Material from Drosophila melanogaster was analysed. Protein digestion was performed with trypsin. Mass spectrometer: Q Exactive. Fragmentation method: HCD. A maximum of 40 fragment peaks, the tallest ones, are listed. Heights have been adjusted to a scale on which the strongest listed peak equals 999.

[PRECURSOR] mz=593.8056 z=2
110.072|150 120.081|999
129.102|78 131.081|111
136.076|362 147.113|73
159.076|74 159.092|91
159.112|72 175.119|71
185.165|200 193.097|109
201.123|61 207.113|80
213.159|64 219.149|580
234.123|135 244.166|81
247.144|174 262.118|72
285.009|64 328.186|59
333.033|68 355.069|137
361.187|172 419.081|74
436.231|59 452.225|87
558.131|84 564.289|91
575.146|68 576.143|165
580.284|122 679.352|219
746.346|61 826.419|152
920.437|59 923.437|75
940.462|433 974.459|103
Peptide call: VLDIDWSNPK [90%]
Modified residues: none
Chemical formula: C54H83N13O17
Theoretical neutral mass: 1185.6030 Da
Intensity explained: 14%
Bonds covered: 5 of 9
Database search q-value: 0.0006
Measured neutral mass: 1185.597 Da
Residues whose order the peaks leave open: V1-L2, D5-N8
Annotation:
m/z 147.11: y1
m/z 244.17: y2
m/z 746.35: y6
m/z 974.46: y8
m/z 213.16: b2
m/z 328.19: b3
m/z 129.10: y1-H2O
m/z 185.17: a2
m/z 159.09: immonium W